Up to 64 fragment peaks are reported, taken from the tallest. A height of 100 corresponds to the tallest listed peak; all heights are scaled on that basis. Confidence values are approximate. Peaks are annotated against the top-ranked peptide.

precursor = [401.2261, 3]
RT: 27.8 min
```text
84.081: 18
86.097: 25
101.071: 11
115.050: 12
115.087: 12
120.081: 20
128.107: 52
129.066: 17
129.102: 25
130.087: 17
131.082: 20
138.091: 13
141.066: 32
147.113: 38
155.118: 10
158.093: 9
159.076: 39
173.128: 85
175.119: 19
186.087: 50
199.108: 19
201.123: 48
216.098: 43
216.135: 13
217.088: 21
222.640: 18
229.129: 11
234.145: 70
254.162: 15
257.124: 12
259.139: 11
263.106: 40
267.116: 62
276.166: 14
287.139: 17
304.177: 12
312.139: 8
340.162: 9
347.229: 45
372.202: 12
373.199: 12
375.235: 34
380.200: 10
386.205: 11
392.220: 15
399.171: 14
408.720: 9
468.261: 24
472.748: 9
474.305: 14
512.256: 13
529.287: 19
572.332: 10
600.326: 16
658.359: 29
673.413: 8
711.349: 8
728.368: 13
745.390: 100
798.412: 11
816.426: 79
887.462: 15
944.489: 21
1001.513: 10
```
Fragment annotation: 375.235 (y3); 86.097 (immonium L/I); 468.261 (b5-NH3); 175.119 (y1); 474.305 (y4); 276.166 (y2); 728.368 (b7); 372.202 (b4); 259.139 (y2-NH3); 158.093 (y1-NH3); 711.349 (b7-NH3)
Best candidate: GRSAINEVVTR
Est. probability: 90%
Lower-ranked matches: none in contention
Modified residues: none | Molecular formula: C49H88N18O17 | Calculated monoisotopic mass: 1200.6575 Da | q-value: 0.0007 | Protein's organism: Mus musculus | Measured neutral mass: 1200.656 Da

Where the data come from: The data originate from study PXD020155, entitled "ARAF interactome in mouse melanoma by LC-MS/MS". Sample from Mus musculus. Conditions of this sample: strain: NRAS-mutated mouse melanoma cells; material: cultured melanoma cells; medium: HAM F-12 with 10% fetal bovine serum; extract: anti-ARAF immunoprecipitation, on-bead tryptic digest. Digestion enzyme: trypsin. Mass spectrometer: Q Exactive HF-X. Fragmentation method: HCD.